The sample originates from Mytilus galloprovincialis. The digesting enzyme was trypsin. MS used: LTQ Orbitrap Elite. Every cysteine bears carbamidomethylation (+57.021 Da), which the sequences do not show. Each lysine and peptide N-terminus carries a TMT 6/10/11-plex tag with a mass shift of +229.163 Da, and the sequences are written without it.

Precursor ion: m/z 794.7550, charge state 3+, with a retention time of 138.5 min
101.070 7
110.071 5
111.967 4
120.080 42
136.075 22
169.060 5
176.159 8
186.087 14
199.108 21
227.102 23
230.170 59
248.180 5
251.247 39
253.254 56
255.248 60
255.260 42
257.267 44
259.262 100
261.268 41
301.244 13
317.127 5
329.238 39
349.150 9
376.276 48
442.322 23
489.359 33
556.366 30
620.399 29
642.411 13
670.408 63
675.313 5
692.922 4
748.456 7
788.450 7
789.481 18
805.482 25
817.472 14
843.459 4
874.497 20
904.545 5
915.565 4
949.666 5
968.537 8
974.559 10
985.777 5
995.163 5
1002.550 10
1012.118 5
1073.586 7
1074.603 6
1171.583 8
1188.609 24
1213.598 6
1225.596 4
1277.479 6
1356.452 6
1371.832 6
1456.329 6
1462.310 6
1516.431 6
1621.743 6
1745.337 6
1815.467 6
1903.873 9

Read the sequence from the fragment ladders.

Precursor: m/z 794.7550; charge: 3+; neutral mass: 2381.243 Da.

Take water plus a proton (19.018) as the start and read the y series from the C-terminus:
y1 376.276: +357.258 = K(+229.16)
y2 489.359: +113.083 = L/I
y3 620.399: +131.040 = M
y4 748.456: +128.057 = Q
y5 805.482: +57.026 = G
y6 968.537: +163.055 = Y
Subtract the last y ion from the whole peptide (MH+): 1413.71 = an unresolved gap

b series, read from the N-terminus, starting from a proton (1.007):
b1 329.238: +328.231 = V with the terminal +229.16
b2 442.322: +113.084 = L/I
b3 556.366: +114.044 = N
b4 670.408: +114.042 = N
b5 817.472: +147.064 = F
b6 874.497: +57.025 = G
b7 1002.550: +128.053 = Q
b8 1073.586: +71.036 = A
b9 1188.609: +115.023 = D

From b 1188.609, y 968.537 and the neutral mass: 226.11 = a gap consistent with E + P

Result: VLNNFGQAD[gap 226.11]YGQMLK, incomplete where a mass is shown. I and L are not distinguished.

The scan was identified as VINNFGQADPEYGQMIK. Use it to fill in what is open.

PE weighs 226.095, for the gap of 226.11.
Whole peptide: calculated 2381.246 Da, measured 2381.243.

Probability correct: 0.99
Fragment ions: immonium Q at 101.070, immonium F at 120.080, immonium Y at 136.075, intact tag at 230.170, a1 at 301.244, int. GQM at 317.127, b1 at 329.238, int. YGQ at 349.150, y1 at 376.276, b2 at 442.322, y2 at 489.359, b3 at 556.366, y3 at 620.399, a4 at 642.411, b4 at 670.408, y4 at 748.456, y5-NH3 at 788.450, a5 at 789.481, y5 at 805.482, b5 at 817.472, b6 at 874.497, y6 at 968.537, a7 at 974.559, b7 at 1002.550, b8 at 1073.586, b9-NH3 at 1171.583, b9 at 1188.609